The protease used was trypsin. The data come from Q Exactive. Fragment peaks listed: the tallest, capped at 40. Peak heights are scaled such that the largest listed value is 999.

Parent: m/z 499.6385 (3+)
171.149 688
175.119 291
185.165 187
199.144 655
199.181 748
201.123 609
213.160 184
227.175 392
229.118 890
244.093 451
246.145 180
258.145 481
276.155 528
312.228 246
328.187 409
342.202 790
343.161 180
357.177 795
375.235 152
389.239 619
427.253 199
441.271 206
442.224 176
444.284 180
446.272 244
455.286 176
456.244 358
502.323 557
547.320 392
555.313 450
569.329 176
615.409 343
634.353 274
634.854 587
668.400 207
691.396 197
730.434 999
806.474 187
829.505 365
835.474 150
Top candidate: VVIDQLVDILIEK
Estimated probability: 99%
Runners-up: n/a
Mods: none
Elemental formula: C69H121N15O21
Calculated monoisotopic mass: 1495.8861 Da
Precursor error: +5.0 ppm
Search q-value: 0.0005
Precursor neutral mass: 1495.894 Da
Stretches of unproven order: E12-K13
Fragment annotation: y6+ 730.43; int. IDQ 357.18; int. DIL 342.20; a2+ 171.15; b2+ 199.14; y3+ 389.24; y4+ 502.32; y2+ 276.16; y2-H2O+ 258.15; b5+ 555.31; int. VID 328.19; y7+ 829.51; int. VIDQ 456.24; y5+ 615.41; b3+ 312.23; b6+ 668.40; int. LVDI 441.27; b4+ 427.25; int. DILI 455.29